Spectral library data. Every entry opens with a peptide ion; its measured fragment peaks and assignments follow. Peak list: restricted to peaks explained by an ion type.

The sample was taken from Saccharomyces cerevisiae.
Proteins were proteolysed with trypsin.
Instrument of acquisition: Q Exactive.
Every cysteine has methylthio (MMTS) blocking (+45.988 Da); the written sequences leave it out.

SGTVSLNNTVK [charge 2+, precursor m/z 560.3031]
84.0810	11	immonium K-NH3
86.0967	19	immonium L/I
117.0656	3	a2
129.1021	19	y1-H2O
130.0858	9	y1-NH3
145.0603	8	b2
147.1123	19	y1
173.1279	26	int TV-CO
183.1123	3	int TV-H2O
201.1221	11	int TV
218.1125	4	a3
228.0966	39	b3-H2O
246.1073	30	b3
327.1656	12	b4-H2O
347.2274	4	y3
461.2701	5	y4
479.2679	5	y9-H2O++
507.7824	7	y10-H2O++
575.3121	20	y5
688.3938	22	y6
757.4113	4	y7-H2O
758.4041	4	y7-NH3
775.4273	100	y7
874.4938	22	y8
Reliability: confident, 99%

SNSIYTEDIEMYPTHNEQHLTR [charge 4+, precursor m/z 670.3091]
184.0710	6	b2-H2O
185.0551	18	b2-NH3
201.1226	30	int SI
202.0816	68	b2
203.1017	11	int TE-CO
229.1175	6	int DI
231.0969	13	int TE
233.0939	7	int EM-CO
237.1225	26	int YT-CO
243.1325	9	int IE
245.0759	8	int ED
247.1068	16	int YT-H2O
261.0901	7	int EM
261.1199	7	a3
265.1175	16	int YT
271.1026	70	b3-H2O
276.1655	13	y2
289.1133	40	b3
346.1232	29	int TED
358.1580	20	int EDI
384.1867	20	b4-H2O
389.2510	13	y3
402.1975	6	b4
509.1855	22	int YTED
517.7579	31	y8++
526.3082	16	y4
568.2825	14	y9++
607.8056	6	y10-H2O++
608.3018	7	y10-H2O++ iso1
616.8076	100	y10++
654.3657	14	y5
698.3395	43	y11++
763.8600	29	y12++
783.4076	10	y6
819.3754	18	y13-H2O++
819.8749	21	y13-NH3++
828.3792	38	y13++
884.9208	15	y14++
892.3653	7	b8-H2O
897.4515	32	y7
942.4327	18	y15++
997.9528	7	y16-H2O++
1006.9623	20	y16++
1034.5123	23	y8
1057.4830	19	y17++
1135.5530	16	y9
1215.5869	6	y10-NH3
1232.6093	91	y10
1395.6713	15	y11
1526.7097	6	y12
Reliability: confident, 99%

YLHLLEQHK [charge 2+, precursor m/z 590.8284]
84.0447	9	immonium E-H2O
84.0809	35	immonium K-NH3
86.0969	51	immonium L/I
102.0550	7	immonium E
110.0713	100	immonium H
129.1019	51	y1-H2O
130.0858	17	y1-NH3
136.0756	36	immonium Y
147.1120	23	y1
223.1546	17	int LH-CO
249.1601	32	a2
251.1496	24	int LH
284.1697	8	y2
414.2123	30	b3
443.7464	6	y7-H2O++
449.2503	10	b7++
452.7540	11	y7++
541.2686	8	y4
654.3549	19	y5
767.4360	28	y6
904.4927	23	y7
Reliability: confident, 99%